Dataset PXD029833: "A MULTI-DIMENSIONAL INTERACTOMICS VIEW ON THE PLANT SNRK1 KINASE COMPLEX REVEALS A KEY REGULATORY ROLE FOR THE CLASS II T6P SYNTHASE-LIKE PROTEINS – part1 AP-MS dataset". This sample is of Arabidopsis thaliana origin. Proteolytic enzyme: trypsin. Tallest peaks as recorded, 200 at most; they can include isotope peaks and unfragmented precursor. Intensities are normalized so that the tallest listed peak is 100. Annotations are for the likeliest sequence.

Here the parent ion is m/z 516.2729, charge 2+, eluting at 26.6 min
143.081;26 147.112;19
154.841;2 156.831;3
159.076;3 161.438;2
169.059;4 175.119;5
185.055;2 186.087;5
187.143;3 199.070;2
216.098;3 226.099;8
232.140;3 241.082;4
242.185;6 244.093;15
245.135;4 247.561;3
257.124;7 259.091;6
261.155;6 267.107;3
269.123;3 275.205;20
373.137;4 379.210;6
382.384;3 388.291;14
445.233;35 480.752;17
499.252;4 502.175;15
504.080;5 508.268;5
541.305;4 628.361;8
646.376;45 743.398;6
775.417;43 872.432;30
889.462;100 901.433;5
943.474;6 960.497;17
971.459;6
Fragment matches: 147.112: y1 | 275.205: y2 | 388.291: y3 | 646.376: y5 | 775.417: y6 | 889.462: y7 | 445.233: y7(2+) | 960.497: y8 | 480.752: y8(2+) | 143.081: b2 | 257.124: b3 | 628.361: y5-18 | 379.210: y6-18(2+) | 872.432: y7-17 | 943.474: y8-17 | 186.087: int. AN | 216.098: int. NE-28 | 241.082: int. EE-18 | 242.185: int. LK | 244.093: int. NE | 259.091: int. EE | 373.137: int. NEE | 502.175: int. NEEE
Top candidate: AANEEELKK - 0.99
Mods: none; Precursor mass error: +1.7 ppm; Intensity explained: 83%; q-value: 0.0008; Protein match: 26S proteasome non-ATPase regulatory subunit 6 homolog (RPN7, Q93Y35); Position in protein: 73-81; Taxon: Arabidopsis thaliana; Order not fixed by the main ion series: none